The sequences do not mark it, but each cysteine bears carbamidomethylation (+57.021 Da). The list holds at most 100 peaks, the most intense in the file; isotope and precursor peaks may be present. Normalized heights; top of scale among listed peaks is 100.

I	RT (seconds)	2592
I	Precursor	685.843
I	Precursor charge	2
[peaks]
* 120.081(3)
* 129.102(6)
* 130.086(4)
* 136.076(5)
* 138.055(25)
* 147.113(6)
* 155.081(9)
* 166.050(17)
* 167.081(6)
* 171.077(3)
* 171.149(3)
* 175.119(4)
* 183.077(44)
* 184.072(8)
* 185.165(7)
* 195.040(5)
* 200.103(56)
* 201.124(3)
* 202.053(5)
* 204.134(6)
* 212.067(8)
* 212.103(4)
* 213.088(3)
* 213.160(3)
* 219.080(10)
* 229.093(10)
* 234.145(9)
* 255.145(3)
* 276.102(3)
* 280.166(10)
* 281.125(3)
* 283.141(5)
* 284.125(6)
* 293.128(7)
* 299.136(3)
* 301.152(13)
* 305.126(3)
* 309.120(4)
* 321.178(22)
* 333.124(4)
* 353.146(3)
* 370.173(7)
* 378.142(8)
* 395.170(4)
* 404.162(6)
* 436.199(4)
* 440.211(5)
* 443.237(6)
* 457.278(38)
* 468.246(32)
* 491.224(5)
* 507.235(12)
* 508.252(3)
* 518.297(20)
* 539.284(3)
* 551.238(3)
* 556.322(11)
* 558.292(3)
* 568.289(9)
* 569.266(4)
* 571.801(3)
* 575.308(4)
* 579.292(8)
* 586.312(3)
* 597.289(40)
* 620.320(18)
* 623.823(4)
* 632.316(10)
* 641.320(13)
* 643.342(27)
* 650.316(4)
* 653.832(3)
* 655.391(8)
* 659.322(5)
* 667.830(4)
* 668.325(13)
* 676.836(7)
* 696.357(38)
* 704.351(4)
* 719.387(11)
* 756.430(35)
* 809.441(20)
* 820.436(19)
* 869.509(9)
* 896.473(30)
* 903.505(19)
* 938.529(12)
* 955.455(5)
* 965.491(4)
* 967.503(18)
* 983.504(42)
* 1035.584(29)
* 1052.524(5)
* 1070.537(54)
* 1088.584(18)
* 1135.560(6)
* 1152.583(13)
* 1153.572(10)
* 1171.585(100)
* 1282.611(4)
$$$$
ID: AQTSSSLVEFSSK (near certain)
Share of listed intensity explained: 49% | Protein: Protein THYLAKOID FORMATION 1 (KIW84_057457, A0A9D5AMM8) | Order taken from the database: A1-Q2
Fragment annotation: 147.113 -> y1 | 234.145 -> y2 | 321.178 -> y3 | 468.246 -> y4 | 597.289 -> y5 | 696.357 -> y6 | 809.441 -> y7 | 896.473 -> y8 | 983.504 -> y9 | 1070.537 -> y10 | 1171.585 -> y11 | 200.103 -> b2 | 301.152 -> b3 | 129.102 -> y1-18 | 130.086 -> y1-17 | 965.491 -> y9-18 | 1052.524 -> y10-18 | 1153.572 -> y11-18 | 1282.611 -> y12-17 | 641.320 -> y12-18^2+ | 183.077 -> b2-17 | 283.141 -> b3-18 | 284.125 -> b3-17 | 370.173 -> b4-18 | 676.836 -> precursor-18^2+ | 185.165 -> internal LV-28 | 201.124 -> internal SL | 213.160 -> internal LV | 120.081 -> immonium F

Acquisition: Source organism: Lathyrus oleraceus. Sample conditions: material: chloroplast membrane fraction; extract: sucrose gradient membrane fraction, in-gel tryptic digest. Proteins were cut into peptides with trypsin. Tandem mass spectra were obtained on Orbitrap Eclipse.